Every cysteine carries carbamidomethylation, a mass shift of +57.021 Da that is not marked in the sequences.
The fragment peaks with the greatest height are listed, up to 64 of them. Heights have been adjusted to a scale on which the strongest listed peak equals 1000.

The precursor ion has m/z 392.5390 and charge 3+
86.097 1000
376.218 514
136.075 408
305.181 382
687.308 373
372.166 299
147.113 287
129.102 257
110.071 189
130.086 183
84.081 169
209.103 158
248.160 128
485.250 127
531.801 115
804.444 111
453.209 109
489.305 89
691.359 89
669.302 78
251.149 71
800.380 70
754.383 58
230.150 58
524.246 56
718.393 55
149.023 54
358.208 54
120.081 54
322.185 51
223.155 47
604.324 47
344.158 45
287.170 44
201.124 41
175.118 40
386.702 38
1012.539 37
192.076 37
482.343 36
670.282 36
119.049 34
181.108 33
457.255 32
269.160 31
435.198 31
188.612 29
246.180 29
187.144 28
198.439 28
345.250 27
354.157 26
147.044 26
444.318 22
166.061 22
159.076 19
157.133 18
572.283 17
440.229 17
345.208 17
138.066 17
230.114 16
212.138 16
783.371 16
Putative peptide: YAHISDLAGTK
Confidence: 0.99
Competing matches: none in contention
Calculated mass: 1174.5982 Da
Mass error: -2.6 ppm
Explained intensity: 85%
Bonds covered: 9 of 10
Protein's organism: Sordaria macrospora
Observed mass: 1174.595 Da
Peptide ends: one end was not made by the enzyme
Fragment matches:
84.08  K-NH3 immonium
86.10  L/I immonium
110.07  H immonium
129.10  y(1)-H2O
130.09  y(1)-NH3
136.08  Y immonium
147.11  y(1)
159.08  internal GT
181.11  internal AH-CO
188.61  y(4) 2+
201.12  internal IS
209.10  internal AH
223.16  internal HI-CO
230.11  internal AGT
230.15  y(2)-H2O
248.16  y(2)
251.15  internal HI
287.17  y(3)-H2O
305.18  y(3)
322.19  internal AHI
344.16  b(6) 2+
354.16  b(3)-H2O
358.21  y(4)-H2O
372.17  b(3)
376.22  y(4)
453.21  internal HISD
457.26  a(4)
485.25  b(4)
489.31  y(5)
572.28  b(5)
604.32  y(6)
669.30  b(6)-H2O
687.31  b(6)
691.36  y(7)
804.44  y(8)
1012.54  y(10)

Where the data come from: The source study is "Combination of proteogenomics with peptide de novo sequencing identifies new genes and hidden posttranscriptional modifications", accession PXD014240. The material is from Sordaria macrospora. Sample details: strain: R19027 (wild type); genotype: wild type; genome: PRJNA391581; material: mycelium; time: 7 days; medium: BMM liquid medium; method: trypsin digestion, pH 8. The protein sample was treated with trypsin for digestion.